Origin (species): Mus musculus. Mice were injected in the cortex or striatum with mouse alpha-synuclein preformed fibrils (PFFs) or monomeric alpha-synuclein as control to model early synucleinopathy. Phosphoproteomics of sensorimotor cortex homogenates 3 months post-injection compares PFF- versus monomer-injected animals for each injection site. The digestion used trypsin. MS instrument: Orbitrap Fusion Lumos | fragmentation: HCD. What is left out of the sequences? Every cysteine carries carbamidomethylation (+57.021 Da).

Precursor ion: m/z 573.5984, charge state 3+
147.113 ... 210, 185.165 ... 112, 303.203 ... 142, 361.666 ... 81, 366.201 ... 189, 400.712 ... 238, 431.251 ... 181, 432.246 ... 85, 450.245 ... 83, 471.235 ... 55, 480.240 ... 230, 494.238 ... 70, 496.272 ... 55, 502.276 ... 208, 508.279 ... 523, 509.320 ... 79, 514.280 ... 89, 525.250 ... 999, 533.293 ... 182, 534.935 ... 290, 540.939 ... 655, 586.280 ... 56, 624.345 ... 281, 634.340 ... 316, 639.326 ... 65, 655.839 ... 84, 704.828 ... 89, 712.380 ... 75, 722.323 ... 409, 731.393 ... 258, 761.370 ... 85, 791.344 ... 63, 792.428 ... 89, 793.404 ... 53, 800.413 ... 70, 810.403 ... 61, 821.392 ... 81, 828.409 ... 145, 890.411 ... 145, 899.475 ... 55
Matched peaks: 147.113 is y1+ +K; 303.203 is y3+ +GV; 432.246 is y4+ +E; 533.293 is y5+ +T; 634.340 is y6+ +T; 731.393 is y7+ +P; 366.201 is y7++; 722.323 is b6+; 361.666 is b6++; 821.392 is b7+ +V; 800.413 is y8-H3PO4+; 400.712 is y8-H3PO4++; 450.245 is y9-H3PO4++; 704.828 is y13-H3PO4++; 761.370 is y14-H3PO4++; 509.320 is b5-H3PO4+; 624.345 is b6-H3PO4+; 890.411 is b8-H3PO4+; 494.238 is b9-H3PO4++; 185.165 is a2+; 540.939 is precursor-H3PO4+++
Interpretation: VIRS[Phospho]ADVS[Phospho]PTTEGVK
Probability: 0.99
Could also be: n/a
Calculated monoisotopic mass: 1717.7689 Da
Mass error: +2.6 ppm
Bond coverage: 8 of 14
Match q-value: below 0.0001
Observed mass: 1717.773 Da